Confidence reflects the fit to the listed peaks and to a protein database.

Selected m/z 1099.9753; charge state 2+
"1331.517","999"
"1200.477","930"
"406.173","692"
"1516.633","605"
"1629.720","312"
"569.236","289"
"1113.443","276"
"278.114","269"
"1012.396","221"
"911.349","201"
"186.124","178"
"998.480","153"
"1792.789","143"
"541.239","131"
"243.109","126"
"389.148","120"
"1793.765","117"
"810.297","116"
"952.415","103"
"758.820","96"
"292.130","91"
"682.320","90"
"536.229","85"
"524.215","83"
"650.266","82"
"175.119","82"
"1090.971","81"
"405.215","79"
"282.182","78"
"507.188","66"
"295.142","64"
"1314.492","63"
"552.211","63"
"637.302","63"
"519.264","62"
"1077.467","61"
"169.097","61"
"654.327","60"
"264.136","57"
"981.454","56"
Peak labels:
y1	175.119
y4	536.229
y5	650.266
y6	810.297
y7	911.349
y8	1012.396
y9	1113.443
y10	1200.477
y11	1331.517
y14	1793.765
b2	278.114
b3	406.173
b4	569.236
b5	682.320
y11-17	1314.492
y15-18^2+	952.415
b3-17	389.148
b4-17	552.211
b7-18	981.454
a4	541.239
a5	654.327
prec-18^2+	1090.971
int(NQ)	243.109
int(QY-28)	264.136
int(QY)	292.130
int(QYL)	405.215
Candidate peptides:
1. YNQYLK(+58.01)MSTTTC(+57.02)NC(+57.02)NSR (75%)

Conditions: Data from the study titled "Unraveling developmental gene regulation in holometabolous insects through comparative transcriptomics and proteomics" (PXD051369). Sample from Bombyx mori. Recorded for this sample: material: whole animal; time: egg, freshly laid (white); stage: egg. Enzyme: trypsin. The instrument in this experiment was Orbitrap Exploris 480; ions were fragmented by HCD.